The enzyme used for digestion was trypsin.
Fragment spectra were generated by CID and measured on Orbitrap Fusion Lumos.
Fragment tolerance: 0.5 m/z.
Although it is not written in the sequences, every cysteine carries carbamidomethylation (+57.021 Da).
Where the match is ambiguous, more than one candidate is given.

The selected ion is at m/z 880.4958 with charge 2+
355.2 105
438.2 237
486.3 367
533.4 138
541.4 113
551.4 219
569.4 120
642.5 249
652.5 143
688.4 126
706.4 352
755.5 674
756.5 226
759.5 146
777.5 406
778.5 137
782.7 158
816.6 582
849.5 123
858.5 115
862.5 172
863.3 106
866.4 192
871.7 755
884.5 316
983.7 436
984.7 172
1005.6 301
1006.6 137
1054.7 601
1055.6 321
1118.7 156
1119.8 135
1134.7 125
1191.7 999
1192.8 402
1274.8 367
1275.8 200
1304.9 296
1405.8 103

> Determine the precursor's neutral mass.
Multiplying (m/z − 1.00728) by 2 gives a neutral mass of 1758.977 Da.

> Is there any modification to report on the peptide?
Nope.

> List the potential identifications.
* PVGTTIHAVELRPGGGAK (prob. 99%)

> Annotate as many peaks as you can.
1191.7 = y12; 871.7 = parent-H2O++; 755.5 = y8; 1054.7 = y11; 983.7 = y10; 777.5 = b8; 1192.8 = y12 isotope; 486.3 = y6; 1274.8 = b12; 706.4 = b7; 1055.6 = y11 isotope; 884.5 = y9; 1005.6 = b10; 1304.9 = y13; 642.5 = y7; 438.2 = b5-H2O; 756.5 = y8 isotope; 551.4 = b6-H2O; 1275.8 = b12 isotope; 984.7 = y10 isotope; 782.7 = y16++; 1118.7 = b11; 759.5 = b8-H2O; 778.5 = b8 isotope; 1006.6 = b10 isotope; 1119.8 = b11 isotope; 688.4 = b7-H2O; 569.4 = b6; 858.5 = b9-H2O; 541.4 = a6; 355.2 = b4; 1405.8 = y14

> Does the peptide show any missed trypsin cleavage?
Missed cleavages: none.

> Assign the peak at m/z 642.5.
Assignment for m/z 642.5: y7, i.e. the last 7 residues (RPGGGAK), charge 1+.

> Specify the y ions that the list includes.
y6, y7, y8, y9, y10, y11, y12, y13, y14 and y16.

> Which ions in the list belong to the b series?
b4, b6, b7, b8, b10, b11 and b12.